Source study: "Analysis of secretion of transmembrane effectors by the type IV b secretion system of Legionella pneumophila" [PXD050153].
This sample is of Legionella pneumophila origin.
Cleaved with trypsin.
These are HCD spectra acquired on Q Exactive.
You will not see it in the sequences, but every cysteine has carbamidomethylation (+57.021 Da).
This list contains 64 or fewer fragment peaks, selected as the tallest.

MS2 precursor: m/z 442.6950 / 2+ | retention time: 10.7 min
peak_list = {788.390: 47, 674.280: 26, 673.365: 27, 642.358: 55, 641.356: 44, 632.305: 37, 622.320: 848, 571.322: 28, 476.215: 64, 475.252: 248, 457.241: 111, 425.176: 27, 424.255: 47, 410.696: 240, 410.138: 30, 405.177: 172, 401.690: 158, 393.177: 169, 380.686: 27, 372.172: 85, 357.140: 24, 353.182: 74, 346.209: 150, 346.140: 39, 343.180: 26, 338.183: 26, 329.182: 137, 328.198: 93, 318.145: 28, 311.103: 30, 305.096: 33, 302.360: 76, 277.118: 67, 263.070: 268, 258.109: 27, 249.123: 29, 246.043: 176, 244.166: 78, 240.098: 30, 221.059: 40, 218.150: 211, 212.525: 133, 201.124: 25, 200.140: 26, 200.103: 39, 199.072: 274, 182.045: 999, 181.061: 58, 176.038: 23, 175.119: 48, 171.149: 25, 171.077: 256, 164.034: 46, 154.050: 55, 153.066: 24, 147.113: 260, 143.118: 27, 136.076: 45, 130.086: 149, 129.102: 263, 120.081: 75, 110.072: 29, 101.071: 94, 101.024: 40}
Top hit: DM(ox)FEQAK 0.99
Theoretical neutral mass: 883.3746 Da
Error: +1.0 ppm
Fragment matches: 101.071 immonium Q, 120.081 immonium F, 129.102 y1-H2O, 130.086 y1-NH3, 147.113 y1, 199.072 b2-CH4SO, 200.140 y2-H2O, 201.124 y2-NH3, 218.150 y2, 263.070 b2, 328.198 y3-H2O, 329.182 y3-NH3, 346.140 b3-CH4SO, 346.209 y3, 405.177 int FEQ, 410.138 b3, 410.696 p-CH4SO++, 457.241 y4-H2O, 475.252 y4, 476.215 int FEQA, 622.320 y5, 674.280 b6-CH4SO